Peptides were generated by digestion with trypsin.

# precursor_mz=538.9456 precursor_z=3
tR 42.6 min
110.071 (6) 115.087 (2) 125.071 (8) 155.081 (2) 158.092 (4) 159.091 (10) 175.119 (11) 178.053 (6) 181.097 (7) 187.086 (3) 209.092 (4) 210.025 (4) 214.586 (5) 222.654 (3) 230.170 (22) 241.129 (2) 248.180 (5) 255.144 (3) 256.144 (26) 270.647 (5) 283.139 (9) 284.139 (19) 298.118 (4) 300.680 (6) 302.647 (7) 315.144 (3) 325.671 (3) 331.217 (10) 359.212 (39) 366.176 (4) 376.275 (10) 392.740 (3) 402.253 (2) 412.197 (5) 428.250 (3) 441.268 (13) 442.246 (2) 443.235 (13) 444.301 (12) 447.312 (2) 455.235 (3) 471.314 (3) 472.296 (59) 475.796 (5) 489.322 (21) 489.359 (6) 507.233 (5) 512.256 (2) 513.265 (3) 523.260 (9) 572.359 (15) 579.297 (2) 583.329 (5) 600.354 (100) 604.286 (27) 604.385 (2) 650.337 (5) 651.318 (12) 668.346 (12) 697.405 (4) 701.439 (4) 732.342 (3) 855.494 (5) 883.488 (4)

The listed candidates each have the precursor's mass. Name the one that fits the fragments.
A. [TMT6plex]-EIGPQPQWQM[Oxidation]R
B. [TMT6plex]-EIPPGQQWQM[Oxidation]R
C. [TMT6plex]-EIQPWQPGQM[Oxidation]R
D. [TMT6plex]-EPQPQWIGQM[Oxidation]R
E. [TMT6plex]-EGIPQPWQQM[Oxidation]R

Selected: C, [TMT6plex]-EIQPWQPGQM[Oxidation]R.

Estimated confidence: very strong
Ion assignments: 155.081 (int. PG); 158.092 (y1-NH3); 159.091 (Imm-W); 175.119 (y1); 230.170 (tag ion); 256.144 (int. PW-CO); 270.647 (y5-CH4SO(2+)); 283.139 (int. QPG); 284.139 (int. PW); 302.647 (y5(2+)); 315.144 (int. WQ); 331.217 (a1); 359.212 (b1); 412.197 (int. QPW); 443.235 (y4-CH4SO); 444.301 (a2); 472.296 (b2); 507.233 (y4); 572.359 (a3); 583.329 (b3-NH3); 600.354 (b3); 604.286 (y5); 668.346 (y6-CH4SO); 697.405 (b4); 732.342 (y6); 855.494 (a5); 883.488 (b5)